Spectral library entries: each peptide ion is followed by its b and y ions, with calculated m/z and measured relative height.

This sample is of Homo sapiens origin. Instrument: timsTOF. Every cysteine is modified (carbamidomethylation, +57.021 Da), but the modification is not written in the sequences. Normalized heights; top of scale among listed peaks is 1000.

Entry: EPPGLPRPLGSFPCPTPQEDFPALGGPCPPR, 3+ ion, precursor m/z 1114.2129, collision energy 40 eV
272.17	196 [y2]
369.22	208 [y3]
511.27	1000 [y10++]
584.80	355 [y11++]
683.33	253 [y6]
740.35	176 [y7]
819.39	339 [y15++]
853.43	196 [y8]
1021.52	224 [y10]
1029.51	347 [b19++]
1046.98	326 [y19++]
1248.67	233 [b12]

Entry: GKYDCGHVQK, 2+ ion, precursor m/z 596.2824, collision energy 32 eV
275.17	447 [y2]
349.19	706 [b3]
374.24	269 [y3]
464.21	563 [b4]
511.30	305 [y4]
568.32	157 [y5]
624.24	1000 [b5]
681.27	228 [b6]
728.35	482 [y6]
818.33	264 [b7]
843.38	401 [y7]
917.39	142 [b8]
1006.44	431 [y8]
1045.45	259 [b9]

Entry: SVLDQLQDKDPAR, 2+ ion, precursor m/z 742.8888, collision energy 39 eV
187.11	923 [b2]
343.21	604 [y3]
543.28	571 [b5]
586.33	330 [y5]
656.36	231 [b6]
701.36	99 [y6]
829.42	1000 [y7]
942.50	769 [y8]
1027.54	681 [b9]
1070.56	428 [y9]
1142.57	583 [b10]
1185.59	450 [y10]

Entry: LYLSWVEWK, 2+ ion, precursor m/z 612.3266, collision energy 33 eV
277.15	1000 [b2]
462.23	625 [y3]
561.30	612 [y4]
747.38	475 [y5]
834.41	438 [y6]
947.50	638 [y7]

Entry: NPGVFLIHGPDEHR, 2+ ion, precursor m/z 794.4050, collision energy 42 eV
269.12	748 [b3]
515.26	947 [b5]
628.35	1000 [b6]
710.32	695 [y6]
847.38	610 [y7]
960.46	610 [y8]
1220.62	589 [y10]

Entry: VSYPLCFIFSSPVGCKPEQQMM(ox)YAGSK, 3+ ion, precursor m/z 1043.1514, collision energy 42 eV
362.20	371 [y4]
525.27	712 [y5]
560.31	462 [b5]
720.34	167 [b6]
803.34	402 [y7]
815.85	803 [y14++]
865.39	447 [y15++]
867.41	371 [b7]
913.92	455 [y16++]
957.43	1000 [y17++]
980.49	212 [b8]
1000.95	250 [y18++]
1059.46	394 [y9]
1074.48	742 [y19++]
1127.56	76 [b9]
1131.02	333 [y20++]
1214.59	629 [b10]
1284.57	409 [y22++]
1301.62	364 [b11]
1389.64	432 [y24++]

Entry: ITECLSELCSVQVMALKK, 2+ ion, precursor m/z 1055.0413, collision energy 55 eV
590.37	705 [y5]
617.30	580 [b5]
817.50	1000 [y7]
1003.60	557 [y9]
1163.63	432 [y10]

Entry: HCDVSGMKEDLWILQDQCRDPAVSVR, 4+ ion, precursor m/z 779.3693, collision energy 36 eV
298.10	548 [b2]
512.19	430 [b4]
522.72	755 [b9++]
530.27	778 [y9++]
580.23	511 [b10++]
594.30	629 [y10++]
599.22	319 [b5]
628.38	548 [y6]
636.77	311 [b11++]
656.25	163 [b6]
715.84	385 [y12++]
729.81	1000 [b12++]
772.39	704 [y13++]
787.29	452 [b7]
828.93	393 [y14++]
906.92	430 [b15++]
915.38	496 [b8]
921.97	741 [y15++]
964.44	622 [b16++]
978.51	533 [y16++]
1028.47	422 [b17++]
1036.02	363 [y17++]
1044.42	459 [b9]
1100.54	637 [y18++]
1159.45	393 [b10]
1302.14	615 [y22++]

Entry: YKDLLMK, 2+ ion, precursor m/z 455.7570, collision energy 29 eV
278.15	855 [y2]
407.19	1000 [b3]
504.32	767 [y4]
520.28	278 [b4]
619.35	755 [y5]
747.44	589 [y6]

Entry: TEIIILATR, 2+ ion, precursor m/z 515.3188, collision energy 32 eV
231.10	91 [b2]
276.17	73 [y2]
344.18	158 [b3]
347.20	102 [y3]
457.27	51 [b4]
460.29	341 [y4]
570.35	31 [b5]
573.37	977 [y5]
683.43	22 [b6]
686.46	1000 [y6]
799.54	612 [y7]
928.58	102 [y8]

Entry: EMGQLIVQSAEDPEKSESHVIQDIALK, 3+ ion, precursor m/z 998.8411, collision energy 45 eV
331.23	353 [y3]
446.17	446 [b4]
559.25	719 [b5]
687.40	309 [y6]
800.49	439 [y7]
969.49	331 [y17++]
1005.01	611 [y18++]
1112.56	1000 [y20++]
1162.09	317 [y21++]
1218.63	367 [y22++]
1275.18	130 [y23++]

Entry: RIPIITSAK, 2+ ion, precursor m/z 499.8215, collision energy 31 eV
406.23	1000 [y4]
480.33	587 [b4]
519.31	870 [y5]
593.41	446 [b5]
694.46	848 [b6]
729.45	337 [y7]
781.49	511 [b7]
852.53	424 [b8]

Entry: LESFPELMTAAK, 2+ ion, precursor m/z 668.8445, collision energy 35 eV
289.19	661 [y3]
330.17	435 [b3]
390.23	348 [y4]
521.28	722 [y5]
574.29	583 [b5]
634.36	409 [y6]
703.33	443 [b6]
763.40	322 [y7]
816.41	617 [b7]
860.45	1000 [y8]
1007.52	461 [y9]
1094.56	591 [y10]
1223.60	409 [y11]

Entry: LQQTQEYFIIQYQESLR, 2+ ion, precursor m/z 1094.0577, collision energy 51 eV
370.21	476 [b3]
375.24	878 [y3]
471.26	512 [b4]
504.28	646 [y4]
599.31	1000 [b5]
632.34	744 [y5]
728.36	708 [b6]
795.40	866 [y6]
891.42	244 [b7]
923.46	708 [y7]
1036.54	756 [y8]
1038.49	512 [b8]
1149.63	415 [y9]
1296.69	317 [y10]